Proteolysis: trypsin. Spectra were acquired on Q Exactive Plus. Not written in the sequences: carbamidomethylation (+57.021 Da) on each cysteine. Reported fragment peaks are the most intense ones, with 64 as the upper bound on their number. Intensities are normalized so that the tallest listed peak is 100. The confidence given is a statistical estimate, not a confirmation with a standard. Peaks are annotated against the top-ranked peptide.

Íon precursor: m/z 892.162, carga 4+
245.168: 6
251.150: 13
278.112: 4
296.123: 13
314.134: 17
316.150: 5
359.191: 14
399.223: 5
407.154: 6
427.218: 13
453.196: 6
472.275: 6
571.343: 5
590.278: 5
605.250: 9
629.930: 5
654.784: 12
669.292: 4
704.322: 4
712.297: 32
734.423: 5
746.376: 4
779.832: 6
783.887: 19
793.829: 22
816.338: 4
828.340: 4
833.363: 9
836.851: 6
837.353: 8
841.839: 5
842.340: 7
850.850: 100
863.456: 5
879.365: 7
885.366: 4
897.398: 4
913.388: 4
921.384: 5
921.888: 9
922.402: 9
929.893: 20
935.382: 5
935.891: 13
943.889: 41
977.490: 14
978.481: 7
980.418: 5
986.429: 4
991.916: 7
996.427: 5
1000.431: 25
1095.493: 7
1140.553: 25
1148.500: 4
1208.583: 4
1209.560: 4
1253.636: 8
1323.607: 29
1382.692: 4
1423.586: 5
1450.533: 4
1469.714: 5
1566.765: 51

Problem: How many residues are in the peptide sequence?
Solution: 30 residues in total.

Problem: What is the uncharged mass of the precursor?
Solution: Using (m/z − 1.00728) × 4, the mass is 3564.619 Da.

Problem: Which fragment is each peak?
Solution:
359.19,y(3)
472.28,y(4)
571.34,y(5)
863.46,y(7)
977.49,y(8)
1140.55,y(9)
1253.64,y(10)
1382.69,y(11)
1469.71,y(12)
1566.77,y(13)
783.89,y(13)++
251.15,b(2)
980.42,b(9)
605.25,b(11)++
654.78,b(12)++
1423.59,b(13)
712.30,b(13)++
793.83,b(14)++
850.85,b(15)++
943.89,b(16)++
1000.43,b(17)++
841.84,b(15)-H2O++
842.34,b(15)-NH3++
935.38,b(16)-NH3++
991.92,b(17)-NH3++
278.11,YN internal
296.12,PSE-H2O internal
314.13,PSE internal
407.15,YNE internal
427.22,LPSE internal
590.28,PSEIY internal
704.32,PSEIYN internal

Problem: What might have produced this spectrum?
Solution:
1. HIEMGTSSHNDVDYNWLPSEIYNEYVLDPK, very high, 99%